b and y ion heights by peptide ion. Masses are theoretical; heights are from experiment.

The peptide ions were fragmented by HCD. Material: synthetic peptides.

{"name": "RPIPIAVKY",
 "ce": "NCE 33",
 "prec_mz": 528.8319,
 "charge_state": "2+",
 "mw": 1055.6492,
 "peak_list": [[182.081,80,"y1"],[232.653,40,"b4^2"],[310.176,350,"y2"],[324.713,60,"b6^2"],[367.245,90,"b3"],[409.245,40,"y3"],[577.382,170,"b5"],[648.419,739,"b6"],[690.419,20,"y6"],[747.488,999,"b7"],[875.583,60,"b8"]]}

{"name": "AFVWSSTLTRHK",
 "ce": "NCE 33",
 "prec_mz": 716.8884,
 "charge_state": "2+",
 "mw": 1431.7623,
 "peak_list": [[147.113,170,"y1"],[219.113,969,"b2"],[284.172,220,"y2"],[318.181,340,"b3"],[440.273,50,"y3"],[465.262,80,"y8^2"],[504.261,90,"b4"],[541.320,130,"y4"],[558.301,370,"y9^2"],[607.836,290,"y10^2"],[654.405,130,"y5"],[681.370,80,"y11^2"],[755.452,150,"y6"],[842.484,430,"y7"],[929.516,999,"y8"],[1115.596,729,"y9"],[1149.605,90,"b10"],[1214.664,190,"y10"],[1286.664,40,"b11"]]}

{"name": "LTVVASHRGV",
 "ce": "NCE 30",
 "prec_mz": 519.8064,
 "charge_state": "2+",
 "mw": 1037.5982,
 "peak_list": [[215.139,320,"b2"],[313.672,70,"y6^2"],[314.207,140,"b3"],[331.209,50,"y3"],[363.206,210,"y7^2"],[412.741,430,"y8^2"],[432.756,40,"b8^2"],[461.267,20,"b9^2"],[463.264,270,"y9^2"],[468.268,170,"y4"],[484.313,30,"b5"],[555.300,450,"y5"],[626.337,999,"y6"],[708.404,30,"b7"],[725.405,749,"y7"],[824.474,420,"y8"],[925.521,80,"y9"]]}

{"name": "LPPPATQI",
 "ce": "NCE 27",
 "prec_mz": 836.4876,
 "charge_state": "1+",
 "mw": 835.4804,
 "peak_list": [[211.144,120,"b2"],[308.197,70,"b3"],[405.250,10,"b4"],[476.287,50,"b5"],[529.298,60,"y5"],[577.334,50,"b6"],[626.351,999,"y6"],[705.393,100,"b7"],[723.404,629,"y7"]]}

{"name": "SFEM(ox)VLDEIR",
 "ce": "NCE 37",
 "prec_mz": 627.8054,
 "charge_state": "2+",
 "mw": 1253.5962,
 "peak_list": [[175.119,390,"y1"],[235.108,519,"b2"],[288.203,609,"y2"],[364.150,270,"b3"],[417.246,470,"y3"],[511.186,110,"b4"],[532.273,569,"y4"],[645.357,999,"y5"],[744.425,919,"y6"],[891.460,250,"y7"],[1020.503,170,"y8"]]}